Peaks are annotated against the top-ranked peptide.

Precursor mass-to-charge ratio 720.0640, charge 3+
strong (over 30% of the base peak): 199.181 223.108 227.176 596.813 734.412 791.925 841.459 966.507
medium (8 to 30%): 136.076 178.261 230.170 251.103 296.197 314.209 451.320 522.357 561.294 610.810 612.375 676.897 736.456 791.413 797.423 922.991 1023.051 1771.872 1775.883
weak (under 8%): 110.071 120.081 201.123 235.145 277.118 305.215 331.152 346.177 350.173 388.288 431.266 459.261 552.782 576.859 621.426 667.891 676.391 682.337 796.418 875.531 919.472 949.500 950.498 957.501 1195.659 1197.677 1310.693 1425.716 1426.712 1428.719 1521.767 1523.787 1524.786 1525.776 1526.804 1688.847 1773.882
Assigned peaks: [(966.507, "y14^2+"), (791.925, "y11^2+"), (199.181, "a2"), (841.459, "y12^2+"), (734.412, "y10^2+"), (227.176, "b2"), (223.108, "internal SY-28"), (676.897, "y9^2+"), (922.991, "y13^2+"), (136.076, "immonium Y"), (296.197, "b3-18"), (251.103, "internal SY"), (612.375, "y8^2+"), (522.357, "y2"), (451.320, "y1"), (314.209, "b3"), (1023.051, "y15^2+"), (736.456, "y4"), (120.081, "immonium F"), (621.426, "y3"), (576.859, "y7^2+"), (350.173, "internal SYV"), (305.215, "cleaved tag"), (875.531, "y5-17"), (201.123, "internal LS"), (667.891, "y9-18^2+"), (459.261, "b4-18"), (957.501, "y14-18^2+")]
Peptide: LLSYVDDEAFIRDVAK[TMTpro] (99%)
Elemental formula: C92[13C]7H157N21[15N]2O30
Intensity explained: 70%
Bonds covered: 13 of 15
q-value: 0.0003
Observed mass: 2157.170 Da

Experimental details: The sample originates from Mus musculus. Conditions of this sample: material: heart. Digestion: trypsin. The measurements used Orbitrap Fusion Lumos as the mass spectrometer and HCD for fragmentation.